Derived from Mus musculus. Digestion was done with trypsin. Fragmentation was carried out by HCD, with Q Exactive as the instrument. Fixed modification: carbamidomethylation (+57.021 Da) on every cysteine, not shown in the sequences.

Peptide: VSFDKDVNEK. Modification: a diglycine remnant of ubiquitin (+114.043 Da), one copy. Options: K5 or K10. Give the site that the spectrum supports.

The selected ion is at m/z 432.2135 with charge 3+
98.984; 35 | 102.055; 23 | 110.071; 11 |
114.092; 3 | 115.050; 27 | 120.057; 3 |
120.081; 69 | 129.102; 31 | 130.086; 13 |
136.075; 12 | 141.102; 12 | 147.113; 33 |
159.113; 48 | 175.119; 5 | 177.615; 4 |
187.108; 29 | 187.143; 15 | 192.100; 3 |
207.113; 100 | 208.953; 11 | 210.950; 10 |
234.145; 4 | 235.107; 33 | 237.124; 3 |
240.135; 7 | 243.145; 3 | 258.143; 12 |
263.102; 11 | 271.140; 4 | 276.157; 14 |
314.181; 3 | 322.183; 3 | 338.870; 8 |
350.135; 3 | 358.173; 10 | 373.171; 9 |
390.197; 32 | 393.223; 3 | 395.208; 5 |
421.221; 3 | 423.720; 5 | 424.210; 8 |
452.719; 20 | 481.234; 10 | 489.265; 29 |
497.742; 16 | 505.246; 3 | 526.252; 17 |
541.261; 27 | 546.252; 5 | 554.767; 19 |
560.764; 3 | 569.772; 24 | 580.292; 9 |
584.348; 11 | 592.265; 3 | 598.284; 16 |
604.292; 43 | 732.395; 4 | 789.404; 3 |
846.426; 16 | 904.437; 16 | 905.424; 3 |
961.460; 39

The modification sits at K5, so the peptide is VSFDK[+114.0429]DVNEK. The site that agrees with y1 at 147.113, y4 at 489.265 and y5 at 604.292 is K5 and not K10.

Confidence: almost certain, 99%
Ion assignments: imm. E = 102.055, imm. F = 120.081, y1-H2O = 129.102, y1-NH3 = 130.086, y1 = 147.113, a2 = 159.113, b2 = 187.108, internal SF-CO = 207.113, internal SF = 235.107, y2-H2O = 258.143, internal FD = 263.102, y2 = 276.157, internal SFD = 350.135, internal DK[+114.0429] = 358.173, y3-NH3 = 373.171, y3 = 390.197, y6++ = 423.720, y7++ = 481.234, y4 = 489.265, y8-NH3++ = 546.252, y8++ = 554.767, y9++ = 598.284, y5 = 604.292, y6 = 846.426, b7 = 905.424, y7 = 961.460